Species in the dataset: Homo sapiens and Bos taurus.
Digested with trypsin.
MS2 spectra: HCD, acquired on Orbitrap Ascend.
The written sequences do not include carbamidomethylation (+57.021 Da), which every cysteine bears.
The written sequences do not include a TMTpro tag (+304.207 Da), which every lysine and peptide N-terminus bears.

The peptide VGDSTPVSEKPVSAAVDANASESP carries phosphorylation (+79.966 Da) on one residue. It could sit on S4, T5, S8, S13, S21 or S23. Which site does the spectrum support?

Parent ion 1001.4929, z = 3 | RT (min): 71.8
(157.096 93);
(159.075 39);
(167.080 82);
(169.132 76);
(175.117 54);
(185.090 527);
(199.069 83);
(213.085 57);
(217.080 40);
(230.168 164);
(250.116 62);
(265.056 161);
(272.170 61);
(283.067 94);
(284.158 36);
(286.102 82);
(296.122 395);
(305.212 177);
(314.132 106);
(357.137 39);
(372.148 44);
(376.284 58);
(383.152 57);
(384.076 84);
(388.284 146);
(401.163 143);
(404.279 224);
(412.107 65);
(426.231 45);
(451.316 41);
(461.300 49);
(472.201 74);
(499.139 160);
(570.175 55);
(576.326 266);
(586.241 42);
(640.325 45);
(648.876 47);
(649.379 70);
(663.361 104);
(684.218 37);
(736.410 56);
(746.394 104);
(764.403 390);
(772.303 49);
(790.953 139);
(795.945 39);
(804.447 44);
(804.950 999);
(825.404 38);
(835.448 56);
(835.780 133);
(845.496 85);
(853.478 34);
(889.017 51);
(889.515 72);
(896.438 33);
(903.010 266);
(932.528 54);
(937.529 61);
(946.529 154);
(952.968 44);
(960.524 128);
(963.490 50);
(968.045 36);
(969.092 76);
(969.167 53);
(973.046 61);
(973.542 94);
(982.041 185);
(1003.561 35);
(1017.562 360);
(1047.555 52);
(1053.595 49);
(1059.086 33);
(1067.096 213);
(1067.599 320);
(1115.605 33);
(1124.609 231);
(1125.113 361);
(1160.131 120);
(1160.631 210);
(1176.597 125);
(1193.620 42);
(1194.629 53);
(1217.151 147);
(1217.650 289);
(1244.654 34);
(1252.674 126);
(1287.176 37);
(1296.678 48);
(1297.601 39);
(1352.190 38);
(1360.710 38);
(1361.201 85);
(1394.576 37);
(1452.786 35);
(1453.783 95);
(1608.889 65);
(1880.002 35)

Localized to S23: VGDSTPVSEKPVSAAVDANASES[Phospho]P. Putting the modification on S23 matches y2 at 283.067, y3 at 412.107 and b22^2 at 1360.710; putting it on S21 does not. Compatible with b15^2 at 1017.562, b16^2 at 1067.096 and b17^2 at 1124.609: S23. Not compatible: S13. S23 accounts for b10^2 at 804.950, b12^2 at 903.010 and b15^2 at 1017.562, which S8 cannot do.

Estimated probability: 99%
Annotation:
  159.075 int SA
  185.090 y2-H3PO4
  199.069 int SE-H2O
  217.080 int SE
  265.056 y2-H2O
  283.067 y2
  284.158 int PVS
  305.212 intact tag
  314.132 y3-H3PO4
  372.148 int DANA
  376.284 a1
  384.076 int SES[Phospho]
  401.163 y4-H3PO4
  404.279 b1
  412.107 y3
  426.231 int PVSAA
  461.300 b2
  472.201 y5-H3PO4
  499.139 y4
  570.175 y5
  576.326 b3
  586.241 y6-H3PO4
  649.379 int SEK
  663.361 b4
  684.218 y6
  736.410 a5
  746.394 b5-H2O
  764.403 b5
  772.303 y8-H3PO4
  795.945 b10-H2O^2
  804.950 b10^2
  845.496 int PVSEK
  853.478 b11^2
  903.010 b12^2
  932.528 a7
  937.529 b13-H2O^2
  946.529 b13^2
  960.524 b7
  973.046 b14-H2O^2
  973.542 b14-H2O^2 isotope
  982.041 b14^2
  1017.562 b15^2
  1047.555 b8
  1067.096 b16^2
  1067.599 b16^2 isotope
  1115.605 b17-H2O^2
  1124.609 b17^2
  1125.113 b17^2 isotope
  1160.131 b18^2
  1160.631 b18^2 isotope
  1176.597 b9
  1217.151 b19^2
  1217.650 b19^2 isotope
  1252.674 b20^2
  1287.176 b21-H2O^2
  1352.190 b22-NH3^2
  1360.710 b22^2
  1361.201 b22^2 isotope
  1394.576 y14
  1608.889 b10